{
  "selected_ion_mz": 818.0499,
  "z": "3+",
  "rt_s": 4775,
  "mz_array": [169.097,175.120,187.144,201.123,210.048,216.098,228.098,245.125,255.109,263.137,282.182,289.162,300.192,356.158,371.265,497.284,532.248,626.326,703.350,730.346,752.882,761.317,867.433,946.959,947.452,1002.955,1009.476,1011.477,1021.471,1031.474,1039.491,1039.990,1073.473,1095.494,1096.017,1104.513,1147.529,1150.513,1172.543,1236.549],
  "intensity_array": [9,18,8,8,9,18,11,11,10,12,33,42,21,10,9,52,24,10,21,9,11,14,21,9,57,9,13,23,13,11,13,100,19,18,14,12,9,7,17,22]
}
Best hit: TGSQGQC[Carbamidomethyl]TQVRVEFINDQN[Deamidated]NR
Estimated confidence: strong
PTMs: carbamidomethylation on C7 and deamidation on N19
Formula: C98H158N34O38S
Intensity explained: 60%
Bond coverage: 13 of 20
Protein's organism: Caenorhabditis elegans
Precursor neutral mass: 2451.128 Da
Order not fixed by the main ion series: T1-G2, S3-Q4, T8-Q9, R11-V12, F14-I15, N16-D17, Q18-N19
Identified fragments: y17^2+ (1039.99); y15^2+ (947.45); y2 (289.16); y4 (532.25); y16^2+ (1011.48); y14^2+ (867.43); y11^2+ (703.35); b19-H2O^2+ (1073.47); y18-NH3^2+ (1095.49); y1 (175.12); int. SQ (216.10); y6 (761.32); y8 (1021.47); b3-H2O (228.10); y12^2+ (752.88); y17-NH3^2+ (1031.47); b4-H2O (356.16); y16-NH3^2+ (1002.96); y19^2+ (1147.53); y9 (1150.51)

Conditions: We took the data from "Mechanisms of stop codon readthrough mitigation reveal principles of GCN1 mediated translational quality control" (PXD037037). Species listed for the study: Caenorhabditis elegans and Homo sapiens. Proteolytic enzyme: trypsin. The peptide ions were fragmented by HCD; the mass spectrometer was Q Exactive HF.